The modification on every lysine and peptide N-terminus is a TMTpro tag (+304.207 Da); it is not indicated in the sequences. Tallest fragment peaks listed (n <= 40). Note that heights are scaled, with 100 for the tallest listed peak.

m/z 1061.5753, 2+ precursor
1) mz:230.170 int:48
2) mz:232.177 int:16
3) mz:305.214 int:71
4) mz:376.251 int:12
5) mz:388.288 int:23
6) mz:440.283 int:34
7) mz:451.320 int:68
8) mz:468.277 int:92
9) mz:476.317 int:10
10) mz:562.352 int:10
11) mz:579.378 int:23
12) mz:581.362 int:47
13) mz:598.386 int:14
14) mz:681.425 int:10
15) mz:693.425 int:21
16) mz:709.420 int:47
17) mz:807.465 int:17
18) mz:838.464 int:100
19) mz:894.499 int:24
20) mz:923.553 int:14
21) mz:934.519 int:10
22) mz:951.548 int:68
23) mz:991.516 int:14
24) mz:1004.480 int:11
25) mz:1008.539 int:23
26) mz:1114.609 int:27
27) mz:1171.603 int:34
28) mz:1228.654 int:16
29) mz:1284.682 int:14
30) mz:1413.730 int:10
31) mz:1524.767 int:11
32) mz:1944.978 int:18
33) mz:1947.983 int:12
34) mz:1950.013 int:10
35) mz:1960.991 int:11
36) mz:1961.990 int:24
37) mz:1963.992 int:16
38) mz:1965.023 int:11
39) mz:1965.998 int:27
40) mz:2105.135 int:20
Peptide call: YLQEIYNSNNQK, confident, 99%
Chemical formula: C82[13C]14H150N20[15N]4O29 | Theoretical neutral mass: 2121.1352 Da | Precursor error: +0.4 ppm | Explained intensity: 74% | Bonds covered: 11 of 11 | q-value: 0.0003 | Order taken from the database: none
Ion assignments: y1 at 451.320 | y2 at 579.378 | y3 at 693.425 | y4 at 807.465 | y5 at 894.499 | y6 at 1008.539 | y7 at 1171.603 | y8 at 1284.682 | y9 at 1413.730 | b1 at 468.277 | b2 at 581.362 | b3 at 709.420 | b4 at 838.464 | b5 at 951.548 | b6 at 1114.609 | b7 at 1228.654 | y2-17 at 562.352 | y6-17 at 991.516 | y10-17 at 1524.767 | b5-17 at 934.519 | a1 at 440.283 | a3 at 681.425 | a5 at 923.553 | intact tag at 305.214

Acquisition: The sample was taken from Mus musculus. Sample details: strain: C57BL/6J; genotype: wild type; mixed in run: ages 6, 15, 24 and 30 months. Proteolysis was carried out with trypsin. Spectra were acquired on Orbitrap Fusion Lumos.